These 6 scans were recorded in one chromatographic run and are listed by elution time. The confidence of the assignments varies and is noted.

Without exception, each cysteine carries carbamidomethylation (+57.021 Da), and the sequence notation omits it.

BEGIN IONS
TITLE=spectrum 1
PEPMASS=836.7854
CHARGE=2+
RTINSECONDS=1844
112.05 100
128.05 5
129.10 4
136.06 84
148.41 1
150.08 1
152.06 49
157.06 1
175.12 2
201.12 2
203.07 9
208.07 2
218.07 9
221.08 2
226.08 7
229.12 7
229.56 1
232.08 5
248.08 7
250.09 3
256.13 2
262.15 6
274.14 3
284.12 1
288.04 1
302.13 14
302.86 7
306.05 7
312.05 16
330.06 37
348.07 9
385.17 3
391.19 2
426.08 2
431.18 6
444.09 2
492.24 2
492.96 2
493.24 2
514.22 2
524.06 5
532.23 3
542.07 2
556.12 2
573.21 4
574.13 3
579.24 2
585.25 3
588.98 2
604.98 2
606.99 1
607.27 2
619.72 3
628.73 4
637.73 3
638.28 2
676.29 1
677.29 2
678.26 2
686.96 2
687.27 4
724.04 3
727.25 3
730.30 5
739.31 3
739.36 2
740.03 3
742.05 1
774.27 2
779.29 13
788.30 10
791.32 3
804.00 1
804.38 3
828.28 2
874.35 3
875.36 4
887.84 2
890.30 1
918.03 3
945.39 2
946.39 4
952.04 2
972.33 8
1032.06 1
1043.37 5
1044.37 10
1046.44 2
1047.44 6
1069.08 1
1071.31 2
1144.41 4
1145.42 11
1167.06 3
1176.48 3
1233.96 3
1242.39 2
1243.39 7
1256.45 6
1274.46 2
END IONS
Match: SDVETAT[Phospho]DS[Phospho]DTESR (90%)
Calculated monoisotopic mass: 1671.5550 Da
Precursor mass error: +0.7 ppm
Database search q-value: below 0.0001
Protein match: Disks large-associated protein 2 (DLGAP2, Q9P1A6)
Residues: 732-745
Peak assignments: {"y1": 175.12, "y2": 262.15, "y3": 391.19, "y4": 492.24, "y5": 607.27, "y6": 774.27, "y10": 1242.39, "b2": 203.07, "b3": 302.13, "b4": 431.18, "b5": 532.23, "y6-98": 676.29, "y7-98": 791.32, "y8-98": 972.33, "y9-98": 1043.37, "y10-98": 1144.41, "b3-18": 284.12, "b5-18": 514.22, "b6-18": 585.25, "a3": 274.14}

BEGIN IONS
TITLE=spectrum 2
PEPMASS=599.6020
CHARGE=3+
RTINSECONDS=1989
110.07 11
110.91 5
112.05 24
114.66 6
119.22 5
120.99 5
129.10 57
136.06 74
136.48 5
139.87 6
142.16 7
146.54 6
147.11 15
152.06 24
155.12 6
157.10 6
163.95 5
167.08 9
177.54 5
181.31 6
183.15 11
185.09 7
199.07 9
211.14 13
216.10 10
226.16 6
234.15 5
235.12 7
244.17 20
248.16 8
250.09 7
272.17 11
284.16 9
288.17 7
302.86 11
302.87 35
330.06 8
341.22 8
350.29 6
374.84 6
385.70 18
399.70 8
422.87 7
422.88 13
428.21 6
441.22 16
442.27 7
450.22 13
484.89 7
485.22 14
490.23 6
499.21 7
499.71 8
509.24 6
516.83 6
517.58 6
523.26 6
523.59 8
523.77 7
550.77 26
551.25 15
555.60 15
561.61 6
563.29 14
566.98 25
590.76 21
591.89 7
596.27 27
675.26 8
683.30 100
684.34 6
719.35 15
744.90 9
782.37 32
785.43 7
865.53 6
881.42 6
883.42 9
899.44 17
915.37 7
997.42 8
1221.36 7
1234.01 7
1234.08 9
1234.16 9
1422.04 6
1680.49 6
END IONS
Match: LPHSQSS[Phospho]PTVSSTCTK (70%); or LPHSQS[Phospho]SPTVSSTCTK (25%)
Protein match: Dixin (DIXDC1, Q155Q3)
Residues: 587-602
Peak assignments for the first candidate: {"y1": 147.11, "y2": 248.16, "y4": 509.24, "y5": 596.27, "y6": 683.30, "y7": 782.37, "y8": 883.42, "b2": 211.14, "b5": 563.29, "y1-18": 129.10, "b7-98": 719.35, "b9-18": 997.42, "b9-18^2": 499.21, "a2": 183.15, "immonium H": 110.07, "b9-18^2 13C": 499.71}

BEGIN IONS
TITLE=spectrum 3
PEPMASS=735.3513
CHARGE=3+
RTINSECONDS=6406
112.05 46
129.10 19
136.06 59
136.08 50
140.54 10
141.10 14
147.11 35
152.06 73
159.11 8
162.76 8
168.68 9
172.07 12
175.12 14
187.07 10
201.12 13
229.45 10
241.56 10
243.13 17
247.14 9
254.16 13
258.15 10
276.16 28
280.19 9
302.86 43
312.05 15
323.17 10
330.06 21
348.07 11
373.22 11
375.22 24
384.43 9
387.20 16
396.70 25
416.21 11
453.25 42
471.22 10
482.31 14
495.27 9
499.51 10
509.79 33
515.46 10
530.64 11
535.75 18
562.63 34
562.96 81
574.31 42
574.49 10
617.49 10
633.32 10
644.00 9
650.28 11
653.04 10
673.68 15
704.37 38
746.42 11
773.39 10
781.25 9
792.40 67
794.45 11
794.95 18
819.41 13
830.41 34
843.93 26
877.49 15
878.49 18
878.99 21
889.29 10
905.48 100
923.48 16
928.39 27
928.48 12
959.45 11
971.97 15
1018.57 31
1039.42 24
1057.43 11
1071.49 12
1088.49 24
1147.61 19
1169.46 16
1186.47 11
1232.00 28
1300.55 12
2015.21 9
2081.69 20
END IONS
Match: RPGPSPEALLEEGS[Phospho]PTMVEK (98%)
Calculated monoisotopic mass: 2203.0232 Da
Precursor mass error: +4.0 ppm
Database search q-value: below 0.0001
Protein match: Anoctamin-8 (ANO8, Q9HCE9)
Residues: 628-647
Peak assignments: {"y1": 147.11, "y2": 276.16, "y3": 375.22, "y6": 704.37, "y8": 928.39, "y9": 1057.43, "y10": 1186.47, "y11^2": 650.28, "b2": 254.16, "b5": 495.27, "b8": 792.40, "b8^2": 396.70, "b9": 905.48, "b9^2": 453.25, "b10": 1018.57, "b10^2": 509.79, "b11": 1147.61, "b11^2": 574.31, "y1-18": 129.10, "y2-18": 258.15, "y7-98": 773.39, "y7-98^2": 387.20, "y8-98": 830.41, "y9-98": 959.45, "y9-18": 1039.42, "y10-98": 1088.49, "a9": 877.49, "internal EG": 187.07, "internal LE": 243.13}

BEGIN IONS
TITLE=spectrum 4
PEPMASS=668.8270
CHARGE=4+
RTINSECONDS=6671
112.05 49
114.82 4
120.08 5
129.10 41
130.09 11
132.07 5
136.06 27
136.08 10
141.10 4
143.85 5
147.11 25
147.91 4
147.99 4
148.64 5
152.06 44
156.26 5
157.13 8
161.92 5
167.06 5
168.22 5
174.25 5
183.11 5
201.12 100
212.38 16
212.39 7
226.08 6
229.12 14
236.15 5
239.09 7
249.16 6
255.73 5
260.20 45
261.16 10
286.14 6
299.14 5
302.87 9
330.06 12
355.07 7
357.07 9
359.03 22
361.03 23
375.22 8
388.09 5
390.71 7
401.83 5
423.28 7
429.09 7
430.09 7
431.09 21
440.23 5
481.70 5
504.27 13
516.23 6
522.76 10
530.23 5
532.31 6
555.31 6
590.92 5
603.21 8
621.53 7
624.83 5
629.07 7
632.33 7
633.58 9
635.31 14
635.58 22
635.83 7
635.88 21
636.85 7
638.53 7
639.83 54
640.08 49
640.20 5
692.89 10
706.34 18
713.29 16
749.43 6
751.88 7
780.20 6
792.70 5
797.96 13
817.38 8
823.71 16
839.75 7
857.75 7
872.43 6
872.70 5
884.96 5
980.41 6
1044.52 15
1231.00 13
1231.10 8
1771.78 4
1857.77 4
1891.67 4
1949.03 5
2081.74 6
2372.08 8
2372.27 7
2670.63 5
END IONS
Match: TGSDHTNPTS[Phospho]PLLVKPSDLLEENK (70%); or TGSDHTNPT[Phospho]SPLLVKPSDLLEENK (20%)
Protein match: RalBP1-associated Eps domain-containing protein 1 (REPS1, Q96D71)
Residues: 473-496
Peak assignments for the first candidate: {"y1": 147.11, "y2": 261.16, "y5": 632.33, "y9": 1044.52, "y9^2": 522.76, "y12^2": 692.89, "y13^2": 749.43, "y14^2": 797.96, "y14^3": 532.31, "y23^3": 857.75, "b7": 713.29, "y1-18": 129.10, "y1-17": 130.09, "b10-98": 980.41}

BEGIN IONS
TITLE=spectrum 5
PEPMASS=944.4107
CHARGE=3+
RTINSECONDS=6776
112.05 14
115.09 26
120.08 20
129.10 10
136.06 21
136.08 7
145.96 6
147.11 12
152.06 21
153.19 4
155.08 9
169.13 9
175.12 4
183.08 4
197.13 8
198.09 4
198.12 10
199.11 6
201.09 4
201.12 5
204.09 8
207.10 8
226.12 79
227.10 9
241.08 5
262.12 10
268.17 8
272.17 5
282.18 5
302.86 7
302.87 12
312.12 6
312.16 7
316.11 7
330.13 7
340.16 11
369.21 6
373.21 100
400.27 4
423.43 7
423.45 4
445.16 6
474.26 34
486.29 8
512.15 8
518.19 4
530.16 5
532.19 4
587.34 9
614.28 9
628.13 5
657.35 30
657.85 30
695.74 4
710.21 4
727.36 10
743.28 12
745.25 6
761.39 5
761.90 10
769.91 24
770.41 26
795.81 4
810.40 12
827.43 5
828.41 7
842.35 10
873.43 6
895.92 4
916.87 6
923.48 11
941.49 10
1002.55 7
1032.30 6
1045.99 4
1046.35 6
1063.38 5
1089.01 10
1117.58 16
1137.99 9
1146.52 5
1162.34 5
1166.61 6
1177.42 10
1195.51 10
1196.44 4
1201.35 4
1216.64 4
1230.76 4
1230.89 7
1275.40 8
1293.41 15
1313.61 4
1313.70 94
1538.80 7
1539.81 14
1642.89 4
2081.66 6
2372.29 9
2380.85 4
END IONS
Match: QS[Phospho]SM[Oxidation]DSEGNFNPQPVDTSNITIPEK (45%); or QSS[Phospho]M[Oxidation]DSEGNFNPQPVDTSNITIPEK (40%)
Protein match: Ryanodine receptor 2 (RYR2, Q92736)
Residues: 2692-2716
Peak assignments for the first candidate: {"y1": 147.11, "y3": 373.21, "y4": 486.29, "y5": 587.34, "y9": 1002.55, "y10": 1117.58, "y11": 1216.64, "y12": 1313.70, "y12^2": 657.35, "y14": 1538.80, "y14^2": 769.91, "b9": 1032.30, "b11": 1293.41, "y1-18": 129.10, "y14-17^2": 761.39, "b2-98": 198.09, "b5-17": 628.13, "b10-17": 1162.34, "b11-18": 1275.40, "internal PVD": 312.16, "internal NPQ": 340.16, "internal PVDTSN": 614.28, "immonium F": 120.08, "y12^2 13C": 657.85, "y14^2 13C": 770.41}

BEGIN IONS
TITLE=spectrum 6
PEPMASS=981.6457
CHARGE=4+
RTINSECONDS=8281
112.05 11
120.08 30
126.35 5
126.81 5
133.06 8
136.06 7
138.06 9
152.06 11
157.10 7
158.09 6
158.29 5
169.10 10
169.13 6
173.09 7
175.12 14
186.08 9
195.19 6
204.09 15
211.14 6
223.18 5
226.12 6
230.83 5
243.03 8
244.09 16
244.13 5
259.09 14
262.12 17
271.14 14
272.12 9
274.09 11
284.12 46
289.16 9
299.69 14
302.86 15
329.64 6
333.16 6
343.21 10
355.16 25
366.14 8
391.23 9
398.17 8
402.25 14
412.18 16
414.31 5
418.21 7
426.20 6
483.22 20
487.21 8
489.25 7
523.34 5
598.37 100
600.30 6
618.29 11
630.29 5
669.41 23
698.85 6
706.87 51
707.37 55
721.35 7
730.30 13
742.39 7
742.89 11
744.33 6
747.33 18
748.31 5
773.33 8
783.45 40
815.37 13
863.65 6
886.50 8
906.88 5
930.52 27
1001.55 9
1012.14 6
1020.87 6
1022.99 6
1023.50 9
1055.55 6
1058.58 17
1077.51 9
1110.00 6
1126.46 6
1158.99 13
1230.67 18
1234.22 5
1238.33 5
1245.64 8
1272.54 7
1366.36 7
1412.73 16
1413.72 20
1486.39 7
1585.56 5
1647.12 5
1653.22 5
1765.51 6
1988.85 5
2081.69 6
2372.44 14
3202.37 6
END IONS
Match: GVNFAEEPMQS[Phospho]DS[Phospho]EDGEEEEAAPADAGAFNAPVINR (90%)
Calculated monoisotopic mass: 3922.5554 Da
Precursor mass error: -0.4 ppm
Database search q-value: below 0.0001
Protein match: cAMP-dependent protein kinase type II-beta regulatory subunit (PRKAR2B, P31323)
Residues: 73-108
Peak assignments: {"y1": 175.12, "y2": 289.16, "y3": 402.25, "y5": 598.37, "y5^2": 299.69, "y6": 669.41, "y7": 783.45, "y8": 930.52, "y9": 1001.55, "y10": 1058.58, "y14": 1412.73, "y14^2": 706.87, "y15^2": 742.39, "b2": 157.10, "b3": 271.14, "b4": 418.21, "b5": 489.25, "b6": 618.29, "b7": 747.33, "y1-17": 158.09, "b7-17": 730.30, "internal DAG": 244.09, "internal EAA": 272.12, "internal PAD": 284.12, "internal NFA": 333.16, "internal APAD": 355.16, "internal PADAG": 412.18, "internal PADAGA": 483.22, "immonium F": 120.08, "y14^2 13C": 707.37, "y15^2 13C": 742.89, "y14 13C": 1413.72}

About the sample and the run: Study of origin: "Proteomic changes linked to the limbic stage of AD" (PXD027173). Organism of origin: Homo sapiens. Conditions of this sample: material: brain tissue, entorhinal cortex; clinical group: Alzheimer's disease (Braak stage III-IV); extract: Fe(III)-IMAC phosphopeptide enrichment. Digested with trypsin. Spectra were acquired by HCD fragmentation; the instrument was Q Exactive HF.